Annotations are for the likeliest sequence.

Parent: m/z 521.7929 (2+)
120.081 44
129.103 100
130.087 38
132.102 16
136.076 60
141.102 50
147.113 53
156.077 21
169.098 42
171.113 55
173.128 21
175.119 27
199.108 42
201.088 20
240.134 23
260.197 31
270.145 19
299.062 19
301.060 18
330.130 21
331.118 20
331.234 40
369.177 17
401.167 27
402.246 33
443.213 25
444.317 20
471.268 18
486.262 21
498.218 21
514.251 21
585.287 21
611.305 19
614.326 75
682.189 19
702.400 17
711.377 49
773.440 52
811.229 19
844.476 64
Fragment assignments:
- y1-H2O, 129.103
- y1-NH3, 130.087
- y1, 147.113
- a2, 171.113
- b2, 199.108
- internal PAA, 240.134
- y2, 260.197
- b3, 270.145
- internal AEE, 330.130
- y3, 331.234
- internal PAAE, 369.177
- internal AAEE, 401.167
- internal AEEI, 443.213
- y4, 444.317
- y9(2+), 471.268
- internal PAAEE, 498.218
- internal PAAEEI, 611.305
- y6, 702.400
- y7, 773.440
- y8, 844.476
Likeliest peptide: TPAAEEIAIK 0.99
PTMs: none | Elemental formula: C46H79N11O16 | Theoretical neutral mass: 1041.5706 Da | Cleavages seen: 8 of 9 | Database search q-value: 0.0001 | Precursor neutral mass: 1041.571 Da | Peptide ends: one end was not made by the enzyme

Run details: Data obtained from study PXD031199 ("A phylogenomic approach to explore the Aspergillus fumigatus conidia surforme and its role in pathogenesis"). Sample details: material: conidial surface peptides (trypsin shaving); medium: potato dextrose agar. Protease for the digest: trypsin. Mass spectrometer used: Q Exactive HF.